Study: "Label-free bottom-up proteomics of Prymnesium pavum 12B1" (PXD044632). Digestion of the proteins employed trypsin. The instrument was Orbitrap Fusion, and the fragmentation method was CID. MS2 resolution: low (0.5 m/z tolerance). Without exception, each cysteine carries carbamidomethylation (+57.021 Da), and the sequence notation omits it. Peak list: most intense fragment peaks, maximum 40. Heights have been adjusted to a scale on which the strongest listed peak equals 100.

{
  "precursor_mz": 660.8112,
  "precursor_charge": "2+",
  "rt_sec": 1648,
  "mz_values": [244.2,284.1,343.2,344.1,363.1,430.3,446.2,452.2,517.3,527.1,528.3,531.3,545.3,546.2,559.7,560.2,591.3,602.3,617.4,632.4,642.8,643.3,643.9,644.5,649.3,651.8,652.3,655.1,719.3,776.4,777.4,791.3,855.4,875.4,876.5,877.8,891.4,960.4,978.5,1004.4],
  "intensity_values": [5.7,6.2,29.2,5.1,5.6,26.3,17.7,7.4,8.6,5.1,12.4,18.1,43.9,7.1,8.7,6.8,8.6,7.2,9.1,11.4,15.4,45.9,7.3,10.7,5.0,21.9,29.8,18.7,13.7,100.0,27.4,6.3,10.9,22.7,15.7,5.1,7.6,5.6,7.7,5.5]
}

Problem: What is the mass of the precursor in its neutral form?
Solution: Evaluating 2 × (m/z − 1.00728) gives 1319.608 Da.

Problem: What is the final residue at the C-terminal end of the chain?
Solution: Arginine (R)

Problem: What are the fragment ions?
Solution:
mz,ion
343.2,y_3+
430.3,y_4+
531.3,y_5+
632.4,y_6+
719.3,y_7+
776.4,y_8+
875.4,y_9+
1004.4,y_10+
446.2,b_4+
545.3,b_5+
602.3,b_6+
891.4,b_9+
978.5,b_10+
527.1,b_5-H2O+
528.3,b_5-NH3+
960.4,b_10-H2O+
517.3,a_5+
651.8,prec-H2O++
546.2,b_5+ M+1
777.4,y_8+ M+1
876.5,y_9+ M+1

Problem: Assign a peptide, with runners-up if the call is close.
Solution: MANEVGSTTSPAR
Confidence: 99%